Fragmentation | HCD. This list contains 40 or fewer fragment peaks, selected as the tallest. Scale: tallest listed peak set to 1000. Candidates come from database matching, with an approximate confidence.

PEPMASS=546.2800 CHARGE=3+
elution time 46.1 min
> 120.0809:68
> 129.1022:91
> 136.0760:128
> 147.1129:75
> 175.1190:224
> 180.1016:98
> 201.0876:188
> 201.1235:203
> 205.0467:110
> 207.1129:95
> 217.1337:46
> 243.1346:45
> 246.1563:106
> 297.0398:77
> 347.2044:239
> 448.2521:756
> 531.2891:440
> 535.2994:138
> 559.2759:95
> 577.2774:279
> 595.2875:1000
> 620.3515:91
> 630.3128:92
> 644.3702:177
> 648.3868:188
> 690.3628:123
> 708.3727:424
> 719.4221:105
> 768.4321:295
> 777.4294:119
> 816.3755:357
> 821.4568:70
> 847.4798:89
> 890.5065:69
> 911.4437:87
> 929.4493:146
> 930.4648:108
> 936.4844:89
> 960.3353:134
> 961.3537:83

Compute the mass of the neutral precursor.
1635.818 Da, the result of (m/z minus 1.00728) times 3.

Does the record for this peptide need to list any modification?
Yes, the peptide is modified: oxidation on M11.

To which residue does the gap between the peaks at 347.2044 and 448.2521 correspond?
Measured gap 101.0477 versus residue mass 101.0477: a match to threonine (T).

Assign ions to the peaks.
175.12 [y1 +R], 246.16 [y2 +A], 347.20 [y3 +T], 448.25 [y4 +T], 595.29 [y5 +M[Oxidation]], 708.37 [y6 +L], 821.46 [y7 +I], 936.48 [y8 +D], 201.12 [b2 +LS], 559.28 [b5 +TEQ], 630.31 [b6 +A], 816.38 [b8 +AD], 531.29 [y5-CH4SO], 577.28 [y5-H2O], 644.37 [y6-CH4SO], 690.36 [y6-H2O], 911.44 [b9-H2O]

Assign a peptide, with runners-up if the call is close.
LSTEQAADILM[Oxidation]TTAR
ID confidence: firm
Could also be: none found

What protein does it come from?
Protein PAT1 homolog 1 (PATL1, Q86TB9), residues 604 to 618.

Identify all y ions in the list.
y1, y2, y3, y4, y5, y6, y7 and y8.

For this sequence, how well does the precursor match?
Calc. m/z 546.2785, error +2.7 ppm.

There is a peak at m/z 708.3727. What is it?
m/z 708.3727 is labelled y6, which refers to the last 6 residues (LMTTAR), charge 1+.